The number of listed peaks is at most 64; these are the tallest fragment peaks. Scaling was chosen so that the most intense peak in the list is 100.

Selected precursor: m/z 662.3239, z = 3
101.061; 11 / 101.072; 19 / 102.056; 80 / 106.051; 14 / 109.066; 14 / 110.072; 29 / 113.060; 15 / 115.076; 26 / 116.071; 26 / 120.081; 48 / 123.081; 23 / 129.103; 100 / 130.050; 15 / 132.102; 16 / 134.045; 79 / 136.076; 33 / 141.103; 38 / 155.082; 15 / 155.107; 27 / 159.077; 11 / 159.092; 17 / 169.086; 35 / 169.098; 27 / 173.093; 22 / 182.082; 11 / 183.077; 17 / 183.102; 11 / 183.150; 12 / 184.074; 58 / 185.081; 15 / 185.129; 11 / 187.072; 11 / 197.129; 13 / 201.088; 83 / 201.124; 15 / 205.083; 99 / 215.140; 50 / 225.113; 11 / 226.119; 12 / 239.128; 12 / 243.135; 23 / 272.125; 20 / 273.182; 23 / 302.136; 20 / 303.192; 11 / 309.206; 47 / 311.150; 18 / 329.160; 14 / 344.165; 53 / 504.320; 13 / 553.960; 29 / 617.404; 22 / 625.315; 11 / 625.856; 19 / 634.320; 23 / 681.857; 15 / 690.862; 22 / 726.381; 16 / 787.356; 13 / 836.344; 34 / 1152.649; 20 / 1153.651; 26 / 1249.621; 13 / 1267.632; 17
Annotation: 134.045 (y1), 205.083 (y2), 243.135 (b2), 1267.632 (b11), 634.320 (b11 2+), 690.862 (b12 2+), 726.381 (b13 2+), 187.072 (y2-H2O), 1249.621 (b11-H2O), 625.315 (b11-H2O 2+), 681.857 (b12-H2O 2+), 102.056 (a1), 215.140 (a2), 272.125 (int. AEA), 101.072 (Imm-Q)
Sequence: ELSAERPLNEQIAEAEAD (90%)
Modified residues: none; Chemical formula: C82H133N23O34; Mass error: +5.7 ppm; Matched intensity: 29%; From protein: Secretogranin-3 (Scg3, P47867); Location: 38-55; Precursor neutral mass: 1983.950 Da; Order taken from the database: E1-L2, S3-Q11, E14-E16

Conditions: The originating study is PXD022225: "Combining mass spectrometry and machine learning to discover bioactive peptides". Sample: Mus musculus. Recorded for this sample: material: brain; strain: C57BL/KS; genotype: Lepr db/+; health: lean control; time: age 15 weeks. Protease treatment was omitted before the peptides were measured. Acquired with HCD fragmentation.